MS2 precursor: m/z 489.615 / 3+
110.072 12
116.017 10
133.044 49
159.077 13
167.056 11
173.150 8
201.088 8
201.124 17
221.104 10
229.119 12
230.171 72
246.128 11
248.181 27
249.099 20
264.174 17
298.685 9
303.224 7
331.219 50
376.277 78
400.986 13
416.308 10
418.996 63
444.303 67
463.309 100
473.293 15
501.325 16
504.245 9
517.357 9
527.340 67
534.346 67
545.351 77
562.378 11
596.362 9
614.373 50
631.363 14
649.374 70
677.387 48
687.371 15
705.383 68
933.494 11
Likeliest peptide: (+229.16)-TLTC(+57.02)IN(+0.98)ASK(+229.16)
Assignment confidence: confident, 99%
Formula: C57[13C]8H113N13[15N]2O20S
Calculated monoisotopic mass: 1465.8216 Da
Bond coverage: 8 of 8
Observed mass: 1465.823 Da
Residues the ladder does not order: none
Fragment annotation: 376.277 = y1, 463.309 = y2, 534.346 = y3, 649.374 = y4, 331.219 = b1, 444.303 = b2, 545.351 = b3, 705.383 = b4, 933.494 = b6, 631.363 = y4-H2O, 527.340 = b3-H2O, 687.371 = b4-H2O, 303.224 = a1, 416.308 = a2, 517.357 = a3, 677.387 = a4, 159.077 = internal AS, 201.124 = internal IN(+0.98)-CO, 229.119 = internal IN(+0.98), 133.044 = imm C(cam), 230.171 = intact tag

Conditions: This sample is of Mus musculus origin.